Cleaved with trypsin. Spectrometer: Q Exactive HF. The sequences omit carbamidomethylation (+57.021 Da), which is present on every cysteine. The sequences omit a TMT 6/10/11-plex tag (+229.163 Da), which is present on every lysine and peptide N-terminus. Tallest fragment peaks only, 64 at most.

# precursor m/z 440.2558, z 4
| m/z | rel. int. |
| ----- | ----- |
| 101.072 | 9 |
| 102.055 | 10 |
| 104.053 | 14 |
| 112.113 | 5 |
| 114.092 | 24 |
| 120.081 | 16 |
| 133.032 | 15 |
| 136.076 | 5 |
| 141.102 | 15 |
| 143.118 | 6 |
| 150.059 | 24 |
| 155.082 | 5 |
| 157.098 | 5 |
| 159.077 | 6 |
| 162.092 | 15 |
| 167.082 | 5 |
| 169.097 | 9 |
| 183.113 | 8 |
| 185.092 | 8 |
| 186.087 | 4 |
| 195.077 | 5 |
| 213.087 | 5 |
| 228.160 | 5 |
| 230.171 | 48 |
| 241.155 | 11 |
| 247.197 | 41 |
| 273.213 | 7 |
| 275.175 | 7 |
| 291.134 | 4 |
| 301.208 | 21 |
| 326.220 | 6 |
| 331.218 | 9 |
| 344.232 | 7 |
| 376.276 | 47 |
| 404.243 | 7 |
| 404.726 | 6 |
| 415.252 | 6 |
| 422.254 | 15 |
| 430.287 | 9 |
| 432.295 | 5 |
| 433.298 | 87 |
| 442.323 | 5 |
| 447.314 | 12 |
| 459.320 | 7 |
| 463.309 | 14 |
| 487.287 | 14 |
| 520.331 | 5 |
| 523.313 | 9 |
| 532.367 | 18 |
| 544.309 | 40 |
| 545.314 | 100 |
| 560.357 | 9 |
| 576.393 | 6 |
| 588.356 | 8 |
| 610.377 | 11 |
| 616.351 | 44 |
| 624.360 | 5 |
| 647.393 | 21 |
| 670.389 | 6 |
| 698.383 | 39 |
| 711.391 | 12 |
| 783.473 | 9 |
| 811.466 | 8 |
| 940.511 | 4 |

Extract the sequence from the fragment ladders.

Precursor m/z 440.2558 at 4+ works out to 1756.994 Da neutral mass.

y series | from C-terminus | start H2O + H+ (19.018):
y1 376.276: +357.258 = K(+229.16)
y2 433.298: +57.022 = G
y3 532.367: +99.069 = V
Delta (MH+ - last y): 1225.63 = residues left unassigned

b ladder, read from the N-terminal end, beginning with a proton (1.007):
b1 301.208: +300.201 = A with the terminal +229.16
b2 487.287: +186.079 = W
b3 544.309: +57.022 = G
b5 698.383: +154.074 = perhaps G + P (order unknown)
b6 811.466: +113.083 = L/I
b7 940.511: +129.045 = E

Across the two ladders, b 940.511 to the complement of y 532.367: 286.13 = residues left unassigned

These singly charged ions give only part of the sequence: AWG[154.074 Da]LE[286.13 Da]VGK. L = Leu or Ile.

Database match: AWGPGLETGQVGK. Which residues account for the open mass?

154.074 = PG (calculated 154.074)
286.13 = TGQ (calculated 286.128)
The peptide's calculated mass is 1756.988 Da.

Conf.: 99%
Identified fragments: 101.07: immonium Q; 102.06: immonium E; 230.17: cleaved tag; 273.21: a1; 301.21: b1; 376.28: y1; 433.30: y2; 487.29: b2; 532.37: y3; 544.31: b3; 670.39: a5; 698.38: b5; 783.47: a6; 811.47: b6; 940.51: b7